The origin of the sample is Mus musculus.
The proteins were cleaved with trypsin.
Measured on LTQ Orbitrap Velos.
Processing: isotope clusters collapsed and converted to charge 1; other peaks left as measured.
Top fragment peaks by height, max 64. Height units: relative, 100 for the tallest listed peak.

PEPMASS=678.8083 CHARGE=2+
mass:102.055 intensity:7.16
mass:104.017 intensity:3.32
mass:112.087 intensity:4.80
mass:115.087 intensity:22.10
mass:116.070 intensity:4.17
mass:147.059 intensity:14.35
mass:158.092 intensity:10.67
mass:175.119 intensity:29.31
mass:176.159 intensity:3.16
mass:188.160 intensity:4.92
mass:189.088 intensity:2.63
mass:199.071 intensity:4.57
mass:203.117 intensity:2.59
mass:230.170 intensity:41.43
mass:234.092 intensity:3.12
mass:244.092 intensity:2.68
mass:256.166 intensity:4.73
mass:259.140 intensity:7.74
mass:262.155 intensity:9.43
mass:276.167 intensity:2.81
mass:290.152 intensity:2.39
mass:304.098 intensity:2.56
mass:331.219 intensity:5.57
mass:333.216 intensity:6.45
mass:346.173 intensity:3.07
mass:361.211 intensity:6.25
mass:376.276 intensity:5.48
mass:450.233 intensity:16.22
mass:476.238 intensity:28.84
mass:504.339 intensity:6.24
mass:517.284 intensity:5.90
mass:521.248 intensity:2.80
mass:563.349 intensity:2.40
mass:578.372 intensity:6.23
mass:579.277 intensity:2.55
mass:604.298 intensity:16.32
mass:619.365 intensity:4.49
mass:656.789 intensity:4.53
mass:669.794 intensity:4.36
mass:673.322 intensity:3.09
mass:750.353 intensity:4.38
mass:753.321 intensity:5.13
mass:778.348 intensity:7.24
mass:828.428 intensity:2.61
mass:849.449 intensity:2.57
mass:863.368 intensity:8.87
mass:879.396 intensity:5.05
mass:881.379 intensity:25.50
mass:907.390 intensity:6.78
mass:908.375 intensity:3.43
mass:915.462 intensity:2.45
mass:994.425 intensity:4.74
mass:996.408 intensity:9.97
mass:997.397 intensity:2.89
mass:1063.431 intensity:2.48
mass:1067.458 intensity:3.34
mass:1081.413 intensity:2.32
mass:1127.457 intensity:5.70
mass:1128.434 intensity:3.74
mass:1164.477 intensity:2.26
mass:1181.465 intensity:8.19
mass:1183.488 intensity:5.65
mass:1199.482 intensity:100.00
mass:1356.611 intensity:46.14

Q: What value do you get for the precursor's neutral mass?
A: With 1.00728 as the proton mass, (m/z − 1.00728) × 2 = 1355.602 Da.

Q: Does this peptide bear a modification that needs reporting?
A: Affirmative: a TMT 6/10/11-plex tag on the N-terminus and propionamide on C4.

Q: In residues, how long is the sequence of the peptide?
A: 9 residues long.

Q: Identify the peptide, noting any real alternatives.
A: (tmt)-MDQC(pam)ESSTR
Confidence: 0.99

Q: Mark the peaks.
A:
175.119 → y(1)
276.167 → y(2)
450.233 → y(4)
579.277 → y(5)
753.321 → y(6)
881.379 → y(7)
996.408 → y(8)
361.211 → b(1)
476.238 → b(2)
604.298 → b(3)
778.348 → b(4)
907.390 → b(5)
994.425 → b(6)
158.092 → y(1)-17
259.140 → y(2)-17
346.173 → y(3)-17
863.368 → y(7)-18
1063.431 → b(7)-18
1164.477 → b(8)-18
333.216 → a(1)
750.353 → a(4)
879.396 → a(5)
669.794 → precursor-18(2+)
1356.611 → precursor
102.055 → imm E
112.087 → imm R-17
230.170 → intact tag